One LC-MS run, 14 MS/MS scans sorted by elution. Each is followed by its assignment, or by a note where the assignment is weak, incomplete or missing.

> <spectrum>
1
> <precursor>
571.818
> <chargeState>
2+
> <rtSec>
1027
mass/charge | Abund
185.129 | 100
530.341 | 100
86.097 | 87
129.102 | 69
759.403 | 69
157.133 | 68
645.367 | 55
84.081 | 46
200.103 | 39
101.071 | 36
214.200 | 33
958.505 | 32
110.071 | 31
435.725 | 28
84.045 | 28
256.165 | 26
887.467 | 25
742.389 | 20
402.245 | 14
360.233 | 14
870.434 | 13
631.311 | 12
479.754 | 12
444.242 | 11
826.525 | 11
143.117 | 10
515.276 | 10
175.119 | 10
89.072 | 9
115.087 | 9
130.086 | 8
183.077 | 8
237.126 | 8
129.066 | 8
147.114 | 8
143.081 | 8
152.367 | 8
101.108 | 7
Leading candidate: LAAQNN[Deamidated]GIGRK 99%
Theoretical neutral mass: 1141.6204 Da
Matched intensity: 85%
Neutral mass: 1141.621 Da
Ion assignments:
84.045 imm(Q-NH3)
84.081 imm(K-NH3)
86.097 imm(L/I)
101.071 imm(Q)
101.108 imm(K)
115.087 internal-AA-CO
129.102 y1-H2O+
130.086 y1-NH3+
143.081 internal-AA
147.114 y1+
157.133 a2+
185.129 b2+
200.103 internal-AQ
256.165 b3+
360.233 y3+
435.725 y8-NH3++
444.242 y8++
479.754 y9++
515.276 y10++
530.341 y5+
645.367 y6+
742.389 y7-NH3+
759.403 y7+
870.434 y8-NH3+
887.467 y8+
958.505 y9+

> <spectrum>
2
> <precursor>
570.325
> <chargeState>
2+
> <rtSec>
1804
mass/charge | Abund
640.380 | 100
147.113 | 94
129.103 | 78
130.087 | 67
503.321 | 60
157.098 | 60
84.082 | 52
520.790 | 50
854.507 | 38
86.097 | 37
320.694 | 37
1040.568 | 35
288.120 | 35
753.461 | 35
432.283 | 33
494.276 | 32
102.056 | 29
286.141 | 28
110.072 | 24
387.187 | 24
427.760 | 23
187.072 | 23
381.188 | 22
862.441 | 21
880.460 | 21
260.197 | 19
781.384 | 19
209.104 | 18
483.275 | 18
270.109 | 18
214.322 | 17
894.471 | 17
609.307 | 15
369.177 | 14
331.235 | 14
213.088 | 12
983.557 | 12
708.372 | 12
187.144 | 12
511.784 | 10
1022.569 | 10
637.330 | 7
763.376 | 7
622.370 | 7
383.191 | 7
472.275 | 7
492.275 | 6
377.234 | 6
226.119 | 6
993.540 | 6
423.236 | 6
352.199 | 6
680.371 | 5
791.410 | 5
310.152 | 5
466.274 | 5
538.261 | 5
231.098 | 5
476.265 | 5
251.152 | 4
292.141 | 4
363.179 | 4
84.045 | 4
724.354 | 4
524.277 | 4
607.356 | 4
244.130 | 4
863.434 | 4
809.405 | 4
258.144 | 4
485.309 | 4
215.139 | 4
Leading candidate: no confident match
Neutral mass: 1138.635 Da

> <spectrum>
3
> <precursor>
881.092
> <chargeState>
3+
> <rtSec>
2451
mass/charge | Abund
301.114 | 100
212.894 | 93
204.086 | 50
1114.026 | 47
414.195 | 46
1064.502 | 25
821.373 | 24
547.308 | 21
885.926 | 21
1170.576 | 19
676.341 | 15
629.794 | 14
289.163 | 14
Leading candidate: GDQIVLDEKGPKDDETSHEVLC[Carbamidomethyl]R with an M+1 precursor 90%
Theoretical neutral mass: 2639.2497 Da
Matched intensity: 60%
Protein match: ADF-H domain-containing protein (DPMN_051335, A0A9D4CIT1)
Neutral mass: 2640.254 Da (M+1 peak)
Ion assignments:
301.114 b3+
414.195 b4+
547.308 y4+
676.341 y5+
885.926 y15++
1064.502 y18++
1114.026 y19++
1170.576 y20++

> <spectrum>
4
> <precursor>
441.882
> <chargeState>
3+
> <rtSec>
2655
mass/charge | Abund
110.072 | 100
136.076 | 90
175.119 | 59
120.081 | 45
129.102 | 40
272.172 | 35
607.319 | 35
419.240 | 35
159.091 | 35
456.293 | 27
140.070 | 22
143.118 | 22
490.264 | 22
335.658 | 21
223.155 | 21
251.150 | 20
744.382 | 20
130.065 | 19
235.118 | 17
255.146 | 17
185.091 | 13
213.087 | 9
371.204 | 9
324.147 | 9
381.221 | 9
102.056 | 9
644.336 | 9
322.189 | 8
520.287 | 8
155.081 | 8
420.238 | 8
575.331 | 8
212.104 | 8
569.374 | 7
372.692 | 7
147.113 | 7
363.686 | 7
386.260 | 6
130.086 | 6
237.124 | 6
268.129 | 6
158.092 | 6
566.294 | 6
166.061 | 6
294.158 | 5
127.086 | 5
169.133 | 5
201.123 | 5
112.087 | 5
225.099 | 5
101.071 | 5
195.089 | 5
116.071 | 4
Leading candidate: QTYWHSTPFR with an M+1 precursor 99%
Theoretical neutral mass: 1321.6204 Da
Matched intensity: 53%
Protein match: Thrombospondin (DPMN_108994, A0A9D4QLI8)
Neutral mass: 1322.624 Da (M+1 peak)
Ion assignments:
101.071 a1+
110.072 imm(H)
112.087 imm(R-NH3)
120.081 imm(F)
136.076 imm(Y)
158.092 y1-NH3+
159.091 imm(W)
175.119 y1+
212.104 b2-H2O+
213.087 b2-NH3+
225.099 internal-HS
322.189 y2+
324.147 internal-WH
363.686 y6-H2O++
372.692 y6++
419.240 y3+
520.287 y4+
607.319 y5+
744.382 y6+

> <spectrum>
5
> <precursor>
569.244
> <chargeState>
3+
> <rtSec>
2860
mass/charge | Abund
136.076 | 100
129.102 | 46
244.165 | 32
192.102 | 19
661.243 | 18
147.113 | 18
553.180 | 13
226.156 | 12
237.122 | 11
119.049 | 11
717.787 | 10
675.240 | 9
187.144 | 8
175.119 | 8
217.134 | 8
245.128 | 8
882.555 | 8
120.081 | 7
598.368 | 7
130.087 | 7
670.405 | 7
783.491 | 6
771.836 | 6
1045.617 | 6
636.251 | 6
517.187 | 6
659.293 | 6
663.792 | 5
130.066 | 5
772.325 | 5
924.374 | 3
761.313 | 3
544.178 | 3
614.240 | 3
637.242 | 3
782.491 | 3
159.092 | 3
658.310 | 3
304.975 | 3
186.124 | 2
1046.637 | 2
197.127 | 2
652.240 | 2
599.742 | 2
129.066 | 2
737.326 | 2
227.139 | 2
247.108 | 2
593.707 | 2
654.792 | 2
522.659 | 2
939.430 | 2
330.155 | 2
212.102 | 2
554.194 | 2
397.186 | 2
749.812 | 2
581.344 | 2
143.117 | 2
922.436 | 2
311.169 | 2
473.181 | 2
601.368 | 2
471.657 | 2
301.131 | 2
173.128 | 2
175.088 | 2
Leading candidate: YTDSHYGQDPFIPK and a calcium ion in place of two protons (+37.947 Da), position not fixed by the fragments 90%
Protein match: Vitellogenin domain-containing protein (DPMN_192633, A0A9D4BFA6)
Neutral mass: 1704.710 Da
Ion assignments:
120.081 imm(F)
129.102 y1-H2O+
130.087 y1-NH3+
136.076 imm(Y)
147.113 y1+
217.134 internal-PF-CO
226.156 y2-H2O+
227.139 y2-NH3+
237.122 a2+
244.165 y2+
245.128 internal-PF
247.108 b2-H2O+
301.131 internal-HY
544.178 b9-H2O++
553.180 b9++
601.368 y5+
654.792 y11-H2O++
663.792 y11++
675.240 b11++
771.836 y13++
939.430 y8+

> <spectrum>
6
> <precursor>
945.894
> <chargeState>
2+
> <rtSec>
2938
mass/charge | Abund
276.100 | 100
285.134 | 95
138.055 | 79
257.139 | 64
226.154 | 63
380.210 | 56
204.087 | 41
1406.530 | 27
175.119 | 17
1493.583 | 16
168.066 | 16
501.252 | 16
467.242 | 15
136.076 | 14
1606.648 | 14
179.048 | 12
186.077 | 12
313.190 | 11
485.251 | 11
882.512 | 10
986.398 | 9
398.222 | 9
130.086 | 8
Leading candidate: HFLSPADDEMC[Carbamidomethyl]SPKPC[Carbamidomethyl] 90%
Theoretical neutral mass: 1889.7746 Da
Matched intensity: 71%
Neutral mass: 1889.773 Da
Ion assignments:
179.048 y1+
226.154 internal-PK
257.139 a2+
276.100 y2+
285.134 b2+
313.190 internal-SPK
380.210 b3-H2O+
398.222 b3+
467.242 b4-H2O+
485.251 b4+
501.252 y4+
1406.530 y12+
1493.583 y13+
1606.648 y14+

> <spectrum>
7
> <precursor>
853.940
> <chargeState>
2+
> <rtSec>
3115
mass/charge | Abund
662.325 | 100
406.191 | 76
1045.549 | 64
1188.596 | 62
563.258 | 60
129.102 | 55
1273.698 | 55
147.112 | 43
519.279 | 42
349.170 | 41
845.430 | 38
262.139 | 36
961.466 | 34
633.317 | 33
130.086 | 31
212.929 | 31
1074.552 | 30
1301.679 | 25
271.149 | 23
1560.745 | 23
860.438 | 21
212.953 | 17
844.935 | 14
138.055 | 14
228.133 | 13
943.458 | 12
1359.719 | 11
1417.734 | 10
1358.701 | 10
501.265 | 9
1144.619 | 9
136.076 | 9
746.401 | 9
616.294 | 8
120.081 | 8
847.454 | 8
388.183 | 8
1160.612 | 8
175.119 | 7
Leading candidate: not identified
Neutral mass: 1705.865 Da

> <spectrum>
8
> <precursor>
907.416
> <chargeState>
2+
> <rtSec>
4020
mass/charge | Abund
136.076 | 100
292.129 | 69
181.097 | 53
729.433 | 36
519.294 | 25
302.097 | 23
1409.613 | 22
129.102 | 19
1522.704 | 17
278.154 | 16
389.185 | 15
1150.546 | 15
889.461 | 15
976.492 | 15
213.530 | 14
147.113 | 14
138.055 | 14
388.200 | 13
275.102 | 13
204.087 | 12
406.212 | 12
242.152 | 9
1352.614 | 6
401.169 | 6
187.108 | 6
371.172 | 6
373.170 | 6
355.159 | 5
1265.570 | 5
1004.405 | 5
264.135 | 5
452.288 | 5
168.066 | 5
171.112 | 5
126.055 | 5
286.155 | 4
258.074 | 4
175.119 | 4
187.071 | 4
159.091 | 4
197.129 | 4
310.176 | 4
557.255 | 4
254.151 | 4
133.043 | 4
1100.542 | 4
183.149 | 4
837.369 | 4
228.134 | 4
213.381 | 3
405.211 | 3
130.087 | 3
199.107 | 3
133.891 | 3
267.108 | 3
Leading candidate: YQLGSDC[Propionamide]SC[Carbamidomethyl]PILQMK 90%
Theoretical neutral mass: 1812.8209 Da
Matched intensity: 69%
Neutral mass: 1812.817 Da
Ion assignments:
129.102 y1-H2O+
130.087 y1-NH3+
133.043 imm(C(cam))
136.076 imm(Y)
147.113 y1+
171.112 internal-LG
242.152 internal-QL
264.135 a2+
275.102 b2-NH3+
278.154 y2+
292.129 b2+
371.172 internal-C[Carbamidomethyl]PI
373.170 internal-LGSD
388.200 y3-H2O+
389.185 y3-NH3+
405.211 b3+
406.212 y3+
452.288 internal-PILQ
519.294 y4+
729.433 y6+
889.461 y7+
976.492 y8+
1150.546 y9+
1265.570 y10+
1352.614 y11+
1409.613 y12+
1522.704 y13+

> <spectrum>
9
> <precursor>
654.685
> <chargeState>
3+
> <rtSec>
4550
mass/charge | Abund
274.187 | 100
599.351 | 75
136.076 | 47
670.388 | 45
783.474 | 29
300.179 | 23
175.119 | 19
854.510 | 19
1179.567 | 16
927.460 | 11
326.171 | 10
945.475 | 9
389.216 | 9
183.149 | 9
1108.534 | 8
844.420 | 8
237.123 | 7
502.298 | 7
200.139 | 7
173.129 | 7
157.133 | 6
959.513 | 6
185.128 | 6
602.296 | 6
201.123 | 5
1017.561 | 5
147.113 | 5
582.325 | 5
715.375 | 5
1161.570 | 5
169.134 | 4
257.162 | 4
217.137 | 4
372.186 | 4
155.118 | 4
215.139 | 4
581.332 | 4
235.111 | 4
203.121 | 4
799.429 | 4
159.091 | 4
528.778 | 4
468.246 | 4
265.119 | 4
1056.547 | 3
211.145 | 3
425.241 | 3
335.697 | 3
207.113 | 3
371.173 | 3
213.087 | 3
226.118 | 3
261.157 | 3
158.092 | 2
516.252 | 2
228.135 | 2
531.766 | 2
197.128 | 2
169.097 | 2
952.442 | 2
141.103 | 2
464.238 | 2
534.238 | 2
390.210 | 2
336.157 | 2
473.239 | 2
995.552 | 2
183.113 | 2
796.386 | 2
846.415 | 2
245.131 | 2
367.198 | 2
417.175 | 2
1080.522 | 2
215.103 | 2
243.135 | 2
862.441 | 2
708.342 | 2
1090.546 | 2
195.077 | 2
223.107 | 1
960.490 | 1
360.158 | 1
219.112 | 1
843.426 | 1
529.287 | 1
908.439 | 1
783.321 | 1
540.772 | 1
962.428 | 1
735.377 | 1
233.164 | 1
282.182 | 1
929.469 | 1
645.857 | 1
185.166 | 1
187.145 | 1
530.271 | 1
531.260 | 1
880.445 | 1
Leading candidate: AKVGDMLETYAIAPIDVR 75%
Neutral mass: 1961.033 Da
Ion assignments:
136.076 imm(Y)
141.103 b3-H2O++
157.133 internal-AI-CO
158.092 y1-NH3+
169.097 internal-AP
175.119 y1+
183.113 b2-NH3+
183.149 internal-PI-CO
185.128 internal-AI
200.139 b2+
211.145 internal-PI
215.103 internal-DV
215.139 internal-LE-CO
217.137 internal-ML-CO
237.123 internal-TY-CO
243.135 internal-LE
245.131 internal-ML
257.162 y2-NH3+
265.119 internal-TY
274.187 y2+
282.182 b3-NH3+
300.179 y5++
326.171 internal-PID
335.697 y6++
336.157 internal-TYA
360.158 internal-DML
372.186 y3-NH3+
389.216 y3+
425.241 internal-PIDV
464.238 b9-H2O++
473.239 b9++
502.298 y4+
582.325 y5-NH3+
599.351 y5+
602.296 b6+
670.388 y6+
715.375 b7+
783.474 y7+
844.420 b8+
854.510 y8+
927.460 b9-H2O+
945.475 b9+
1108.534 b10+
1161.570 b11-H2O+
1179.567 b11+

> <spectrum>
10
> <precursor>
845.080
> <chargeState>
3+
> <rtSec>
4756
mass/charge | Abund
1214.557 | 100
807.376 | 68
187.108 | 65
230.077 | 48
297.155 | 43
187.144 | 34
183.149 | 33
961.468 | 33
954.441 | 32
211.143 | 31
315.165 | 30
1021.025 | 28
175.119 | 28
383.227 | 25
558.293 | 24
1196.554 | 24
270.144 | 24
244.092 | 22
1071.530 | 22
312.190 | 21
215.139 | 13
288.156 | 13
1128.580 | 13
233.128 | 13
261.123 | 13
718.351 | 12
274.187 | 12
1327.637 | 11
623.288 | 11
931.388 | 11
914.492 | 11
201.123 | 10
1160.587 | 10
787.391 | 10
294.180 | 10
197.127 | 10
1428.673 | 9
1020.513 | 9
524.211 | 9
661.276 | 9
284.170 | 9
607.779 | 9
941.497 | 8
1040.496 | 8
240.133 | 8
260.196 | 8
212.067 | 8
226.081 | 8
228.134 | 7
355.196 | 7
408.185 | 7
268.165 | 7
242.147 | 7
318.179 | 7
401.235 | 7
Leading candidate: GDGLPLTYTWTLPYFPSSHDHK with an M+1 precursor 90%
Theoretical neutral mass: 2531.2121 Da
Matched intensity: 36%
Protein match: Protein DD3-3 (DPMN_035789, A0A9D4MAC3)
Neutral mass: 2532.218 Da (M+1 peak)
Ion assignments:
212.067 b3-H2O+
230.077 b3+
268.165 internal-GLP
284.170 y2+
294.180 internal-PLT-H2O
312.190 internal-PLT
524.211 internal-PSSHD
607.779 y10++
623.288 y5+
787.391 y20+++
807.376 y7+
954.441 y8+
1196.554 y10-H2O+
1214.557 y10+
1327.637 y11+
1428.673 y12+

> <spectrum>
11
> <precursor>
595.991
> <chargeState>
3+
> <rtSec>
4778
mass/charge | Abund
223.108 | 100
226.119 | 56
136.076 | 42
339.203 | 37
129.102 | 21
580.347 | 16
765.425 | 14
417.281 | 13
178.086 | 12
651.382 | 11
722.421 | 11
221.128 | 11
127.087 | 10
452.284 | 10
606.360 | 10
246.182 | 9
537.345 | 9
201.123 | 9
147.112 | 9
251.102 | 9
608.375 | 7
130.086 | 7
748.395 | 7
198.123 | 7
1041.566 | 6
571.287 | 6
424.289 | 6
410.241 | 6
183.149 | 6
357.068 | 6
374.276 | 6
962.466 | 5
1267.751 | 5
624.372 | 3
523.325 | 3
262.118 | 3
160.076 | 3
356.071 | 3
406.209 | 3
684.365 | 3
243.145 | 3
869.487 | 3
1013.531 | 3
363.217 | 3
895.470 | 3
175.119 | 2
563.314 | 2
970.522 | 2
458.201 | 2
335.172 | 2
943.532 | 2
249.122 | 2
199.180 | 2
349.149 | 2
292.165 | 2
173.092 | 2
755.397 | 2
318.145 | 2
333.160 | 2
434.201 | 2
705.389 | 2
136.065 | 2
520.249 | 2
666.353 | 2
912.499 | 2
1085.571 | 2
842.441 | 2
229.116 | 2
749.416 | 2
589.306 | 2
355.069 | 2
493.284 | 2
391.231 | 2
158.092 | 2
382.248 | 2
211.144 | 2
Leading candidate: SYPQLLATFNAYK[Carbamyl]VK 90%
Theoretical neutral mass: 1784.9461 Da
Matched intensity: 72%
Protein match: Annexin (DPMN_098065, A0A9D4R6A9)
Neutral mass: 1784.951 Da
Ion assignments:
129.102 y1-H2O+
130.086 y1-NH3+
136.076 imm(Y)
147.112 y1+
173.092 internal-AT
198.123 internal-PQ-CO
221.128 internal-TF-CO
223.108 a2+
226.119 internal-PQ
246.182 y2+
249.122 internal-TF
251.102 b2+
262.118 internal-FN
335.172 internal-YK[Carbamyl]
339.203 internal-PQL
349.149 internal-NAY
406.209 internal-AYK[Carbamyl]
417.281 y3+
434.201 internal-ATFN
452.284 internal-PQLL
458.201 b4-H2O+
520.249 internal-NAYK[Carbamyl]
523.325 internal-PQLLA
563.314 y4-NH3+
571.287 b5-H2O+
580.347 y4+
589.306 b5+
624.372 internal-PQLLAT
651.382 y5+
684.365 b6-H2O+
748.395 y6-NH3+
755.397 b7-H2O+
765.425 y6+
895.470 y7-NH3+
912.499 y7+
1013.531 y8+

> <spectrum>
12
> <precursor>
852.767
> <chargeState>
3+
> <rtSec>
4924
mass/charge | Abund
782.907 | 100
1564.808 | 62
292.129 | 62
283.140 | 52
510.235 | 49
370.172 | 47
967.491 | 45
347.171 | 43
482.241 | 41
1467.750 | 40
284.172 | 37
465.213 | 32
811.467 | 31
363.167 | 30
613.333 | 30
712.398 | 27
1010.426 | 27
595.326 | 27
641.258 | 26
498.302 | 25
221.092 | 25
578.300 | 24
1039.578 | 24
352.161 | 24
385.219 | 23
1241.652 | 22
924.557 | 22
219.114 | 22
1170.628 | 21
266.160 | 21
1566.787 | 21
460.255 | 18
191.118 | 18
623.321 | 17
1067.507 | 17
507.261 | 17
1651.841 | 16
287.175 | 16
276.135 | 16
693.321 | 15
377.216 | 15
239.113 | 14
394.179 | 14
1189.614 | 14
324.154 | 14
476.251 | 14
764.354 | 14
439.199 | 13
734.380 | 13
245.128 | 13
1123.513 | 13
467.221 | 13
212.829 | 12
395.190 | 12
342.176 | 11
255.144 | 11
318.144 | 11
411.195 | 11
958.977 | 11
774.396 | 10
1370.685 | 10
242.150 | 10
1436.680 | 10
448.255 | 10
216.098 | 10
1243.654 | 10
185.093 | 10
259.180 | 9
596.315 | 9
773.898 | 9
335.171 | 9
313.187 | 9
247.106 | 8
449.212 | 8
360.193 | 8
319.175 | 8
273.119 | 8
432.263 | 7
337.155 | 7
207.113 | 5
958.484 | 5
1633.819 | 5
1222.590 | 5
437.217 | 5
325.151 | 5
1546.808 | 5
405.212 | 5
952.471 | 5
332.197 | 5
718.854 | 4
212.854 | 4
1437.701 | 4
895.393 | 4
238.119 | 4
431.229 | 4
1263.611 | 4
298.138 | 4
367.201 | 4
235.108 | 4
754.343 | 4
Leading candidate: FAYGAIPGQSPPEAMDIVVDLTHK 75%
Neutral mass: 2555.279 Da
Ion assignments:
185.093 internal-SP
191.118 a2+
207.113 internal-AY-CO
216.098 internal-QS
219.114 b2+
221.092 internal-YG
235.108 internal-AY
239.113 internal-TH
242.150 internal-GAI
266.160 y2-H2O+
273.119 internal-GQS
283.140 internal-PGQ
284.172 y2+
292.129 internal-AYG
298.138 internal-PEA
324.154 internal-PPE
363.167 internal-AYGA
370.172 internal-PGQS
385.219 y3+
395.190 internal-PPEA
405.212 internal-YGAI
439.199 b4+
482.241 a5+
498.302 y4+
510.235 b5+
595.326 y5-H2O+
613.333 y5+
623.321 b6+
641.258 internal-PPEAMD
712.398 y6+
734.380 y13++
773.898 y14-H2O++
774.396 y14-NH3++
782.907 y14++
811.467 y7+
924.557 y8+
958.484 y18-H2O++
958.977 y18-NH3++
967.491 y18++
1039.578 y9+
1170.628 y10+
1241.652 y11+
1370.685 y12+
1467.750 y13+
1546.808 y14-H2O+
1564.808 y14+
1633.819 y15-H2O+
1651.841 y15+

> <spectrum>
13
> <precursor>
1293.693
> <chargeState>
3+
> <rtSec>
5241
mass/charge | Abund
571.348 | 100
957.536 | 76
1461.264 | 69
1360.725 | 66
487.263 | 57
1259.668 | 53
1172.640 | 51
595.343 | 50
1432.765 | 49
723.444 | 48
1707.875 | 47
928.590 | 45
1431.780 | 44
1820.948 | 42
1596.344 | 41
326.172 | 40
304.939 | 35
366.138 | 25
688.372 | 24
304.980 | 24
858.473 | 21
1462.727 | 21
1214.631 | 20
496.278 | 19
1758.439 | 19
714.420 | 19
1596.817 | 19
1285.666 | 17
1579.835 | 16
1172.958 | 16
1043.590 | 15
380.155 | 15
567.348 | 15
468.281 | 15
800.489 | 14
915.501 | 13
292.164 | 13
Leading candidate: AYKPIDGLVPFKEIVNSWIEFATSEDKTKPDIVK with an M+1 precursor 90%
Theoretical neutral mass: 3877.0553 Da
Matched intensity: 65%
Protein match: EF-hand domain-containing protein (DPMN_065613, A0A9D3YSH6)
Neutral mass: 3878.057 Da (M+1 peak)
Ion assignments:
292.164 internal-YK
326.172 internal-PID
496.278 internal-PIDGL
571.348 y5+
595.343 internal-PIDGLV
688.372 b6+
714.420 internal-PFKEIV
800.489 y7+
858.473 b8+
928.590 y8+
957.536 b9+
1043.590 y9+
1172.640 y10+
1259.668 y11+
1360.725 y12+
1431.780 y13+
1461.264 y25++
1707.875 y15+
1758.439 y31++
1820.948 y16+

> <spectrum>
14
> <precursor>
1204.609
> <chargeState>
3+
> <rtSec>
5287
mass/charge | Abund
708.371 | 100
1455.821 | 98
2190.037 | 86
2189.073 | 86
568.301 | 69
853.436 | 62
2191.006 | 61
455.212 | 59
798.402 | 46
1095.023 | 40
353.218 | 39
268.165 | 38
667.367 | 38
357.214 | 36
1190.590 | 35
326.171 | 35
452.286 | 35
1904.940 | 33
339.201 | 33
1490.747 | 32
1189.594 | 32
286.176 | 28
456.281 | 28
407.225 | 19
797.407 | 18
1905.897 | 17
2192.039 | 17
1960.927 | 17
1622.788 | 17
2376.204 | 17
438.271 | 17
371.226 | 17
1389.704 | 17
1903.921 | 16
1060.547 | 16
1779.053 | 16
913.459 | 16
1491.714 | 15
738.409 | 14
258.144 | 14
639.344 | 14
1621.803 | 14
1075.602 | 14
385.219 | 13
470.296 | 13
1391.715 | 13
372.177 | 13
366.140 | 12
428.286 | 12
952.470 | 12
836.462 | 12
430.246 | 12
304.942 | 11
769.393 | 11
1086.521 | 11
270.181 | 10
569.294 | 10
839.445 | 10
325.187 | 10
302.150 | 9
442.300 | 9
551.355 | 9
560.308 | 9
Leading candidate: VVSIGIPVEELVADPMGPGGAMTSLEFC[Carbamidomethyl]GGTHLLR with an M+2 precursor 90%
Theoretical neutral mass: 3608.8041 Da
Matched intensity: 46%
Protein match: Alanine--tRNA ligase (DPMN_169393, A0A9D4DV47)
Neutral mass: 3610.805 Da (M+2 peak)
Ion assignments:
258.144 internal-SIG
268.165 b3-H2O+
286.176 b3+
326.171 internal-PVE
357.214 internal-VSIG
372.177 internal-EEL
428.286 a5+
438.271 b5-H2O+
455.212 internal-PVEE
456.281 b5+
551.355 b6-H2O+
568.301 internal-PVEEL
667.367 internal-PVEELV
913.459 y8+
952.470 y18++
1060.547 y9+
1086.521 y21-NH3++
1095.023 y21++
1189.594 y10+
1190.590 y10+ iso1
1389.704 y12+
1490.747 y13+
1621.803 y14+
1903.921 y18+
1904.940 y18+ iso1
1960.927 y19+
2189.073 y21+

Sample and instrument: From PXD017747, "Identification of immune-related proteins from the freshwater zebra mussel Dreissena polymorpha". The sample under study is from Dreissena polymorpha. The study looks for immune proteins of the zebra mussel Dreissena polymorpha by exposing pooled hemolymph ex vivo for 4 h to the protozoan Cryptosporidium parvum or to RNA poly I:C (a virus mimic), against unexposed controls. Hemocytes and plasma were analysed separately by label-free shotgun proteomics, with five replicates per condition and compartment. Proteins were proteolysed with trypsin. Acquired on Q Exactive HF.